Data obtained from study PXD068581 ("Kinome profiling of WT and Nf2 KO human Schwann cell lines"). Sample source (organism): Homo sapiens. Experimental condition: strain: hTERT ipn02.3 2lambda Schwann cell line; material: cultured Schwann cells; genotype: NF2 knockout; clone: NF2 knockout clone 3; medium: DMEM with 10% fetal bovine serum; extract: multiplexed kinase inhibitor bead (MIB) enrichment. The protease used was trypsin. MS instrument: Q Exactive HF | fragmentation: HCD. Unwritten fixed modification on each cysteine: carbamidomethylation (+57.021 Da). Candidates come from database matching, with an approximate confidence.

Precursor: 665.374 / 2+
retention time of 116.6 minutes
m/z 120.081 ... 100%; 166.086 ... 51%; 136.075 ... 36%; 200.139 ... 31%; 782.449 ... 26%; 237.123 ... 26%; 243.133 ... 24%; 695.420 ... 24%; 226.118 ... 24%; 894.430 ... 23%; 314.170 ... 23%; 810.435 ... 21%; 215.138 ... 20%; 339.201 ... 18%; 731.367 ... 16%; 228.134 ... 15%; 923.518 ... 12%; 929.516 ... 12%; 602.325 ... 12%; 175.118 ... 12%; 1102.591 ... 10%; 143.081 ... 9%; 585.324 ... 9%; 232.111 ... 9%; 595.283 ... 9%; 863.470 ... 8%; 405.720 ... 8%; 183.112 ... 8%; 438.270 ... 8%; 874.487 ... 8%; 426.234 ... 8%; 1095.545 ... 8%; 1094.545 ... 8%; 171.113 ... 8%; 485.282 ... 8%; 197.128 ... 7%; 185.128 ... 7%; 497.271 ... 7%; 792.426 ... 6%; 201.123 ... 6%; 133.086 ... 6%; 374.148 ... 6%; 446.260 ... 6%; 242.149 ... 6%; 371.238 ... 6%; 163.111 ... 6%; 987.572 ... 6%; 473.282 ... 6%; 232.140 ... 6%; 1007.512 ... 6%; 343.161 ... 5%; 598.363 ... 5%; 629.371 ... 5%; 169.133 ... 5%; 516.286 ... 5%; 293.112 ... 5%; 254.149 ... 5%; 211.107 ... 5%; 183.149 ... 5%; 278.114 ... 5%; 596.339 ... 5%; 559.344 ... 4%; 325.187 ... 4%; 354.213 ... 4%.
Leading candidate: LEALASPQIVAAF (confidence 99%)
Mods: none | Theoretical neutral mass: 1328.7340 Da | Backbone bonds with an ion: 7 of 12 | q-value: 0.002 | From protein: Conserved oligomeric Golgi complex subunit 7 (COG7, P83436) | Position in protein: 184-196 | Protein's organism: Homo sapiens | Cleavage: one end was not made by the enzyme | Order not shown by the fragments: L1-E2, L4-S6, P7-Q8, V10-A11
Peak labels:
m/z 120.081 ... 100% = Imm-F; 166.086 ... 51% = y1; 136.075 ... 36% = unknown; 200.139 ... 31% = unknown; 782.449 ... 26% = unknown; 237.123 ... 26% = y2; 243.133 ... 24% = b2; 695.420 ... 24% = unknown; 226.118 ... 24% = unknown; 894.430 ... 23% = unknown; 314.170 ... 23% = b3; 810.435 ... 21% = b8; 215.138 ... 20% = a2; 339.201 ... 18% = PQI internal; 731.367 ... 16% = unknown; 228.134 ... 15% = unknown; 923.518 ... 12% = b9; 929.516 ... 12% = unknown; 602.325 ... 12% = unknown; 175.118 ... 12% = unknown; 1102.591 ... 10% = unknown; 143.081 ... 9% = unknown; 585.324 ... 9% = b6; 232.111 ... 9% = unknown; 595.283 ... 9% = unknown; 863.470 ... 8% = unknown; 405.720 ... 8% = unknown; 183.112 ... 8% = unknown; 438.270 ... 8% = PQIV internal; 874.487 ... 8% = unknown; 426.234 ... 8% = SPQI internal; 1095.545 ... 8% = unknown; 1094.545 ... 8% = unknown; 171.113 ... 8% = unknown; 485.282 ... 8% = unknown; 197.128 ... 7% = unknown; 185.128 ... 7% = unknown; 497.271 ... 7% = unknown; 792.426 ... 6% = b8-H2O; 201.123 ... 6% = unknown; 133.086 ... 6% = unknown; 374.148 ... 6% = unknown; 446.260 ... 6% = unknown; 242.149 ... 6% = VAA internal; 371.238 ... 6% = unknown; 163.111 ... 6% = unknown; 987.572 ... 6% = unknown; 473.282 ... 6% = unknown; 232.140 ... 6% = unknown; 1007.512 ... 6% = unknown; 343.161 ... 5% = unknown; 598.363 ... 5% = unknown; 629.371 ... 5% = unknown; 169.133 ... 5% = unknown; 516.286 ... 5% = unknown; 293.112 ... 5% = unknown; 254.149 ... 5% = unknown; 211.107 ... 5% = unknown; 183.149 ... 5% = unknown; 278.114 ... 5% = unknown; 596.339 ... 5% = unknown; 559.344 ... 4% = unknown; 325.187 ... 4% = unknown; 354.213 ... 4% = unknown.